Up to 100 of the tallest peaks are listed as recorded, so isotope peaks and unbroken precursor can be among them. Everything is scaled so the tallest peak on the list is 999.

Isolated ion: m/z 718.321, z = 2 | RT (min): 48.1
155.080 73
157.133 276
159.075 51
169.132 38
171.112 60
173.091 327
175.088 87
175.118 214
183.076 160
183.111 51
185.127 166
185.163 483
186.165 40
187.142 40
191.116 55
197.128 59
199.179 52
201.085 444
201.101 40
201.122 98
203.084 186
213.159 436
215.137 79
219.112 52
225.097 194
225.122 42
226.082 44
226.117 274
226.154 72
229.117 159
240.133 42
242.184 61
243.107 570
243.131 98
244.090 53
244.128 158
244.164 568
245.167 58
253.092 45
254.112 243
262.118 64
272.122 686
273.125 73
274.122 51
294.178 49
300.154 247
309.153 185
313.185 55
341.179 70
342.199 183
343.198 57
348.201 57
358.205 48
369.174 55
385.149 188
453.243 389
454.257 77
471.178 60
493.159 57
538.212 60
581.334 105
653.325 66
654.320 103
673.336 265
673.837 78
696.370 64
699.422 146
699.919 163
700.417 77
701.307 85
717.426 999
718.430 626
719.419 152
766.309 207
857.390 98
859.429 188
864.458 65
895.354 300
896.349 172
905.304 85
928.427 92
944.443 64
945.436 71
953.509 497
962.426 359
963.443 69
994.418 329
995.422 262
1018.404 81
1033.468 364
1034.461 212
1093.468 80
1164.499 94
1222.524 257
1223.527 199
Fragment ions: y_2 +HS = 243.107, y_4 +PI = 453.243, y_5 +K = 581.334, y_6 +D = 696.370, y_7 +Y = 859.429, y_8 +C = 962.426, y_9 +A = 1033.468, y_10 +M = 1164.499, b_2 +EA = 201.085, b_3 +A = 272.122, y_2-H2O = 225.097, b_2-H2O = 183.076, b_3-H2O = 254.112, b_4-H2O = 385.149, a_2 = 173.091, a_3 = 244.128, int. AAM = 274.122, int. DKP = 341.179, int. PIH = 348.201, b_3 isotope = 273.125
Proposed peptides:
1) EAAMACYDKPIHS (99%)
Formula: C61H94N16O20S2
Calculated mass: 1434.6272 Da
Cleavages seen: 9 of 12
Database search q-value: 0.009
Measured neutral mass: 1434.627 Da
Order not fixed by the main ion series: E1-A2, P10-I11, H12-S13

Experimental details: Protease: trypsin. The measurements were made on Q Exactive.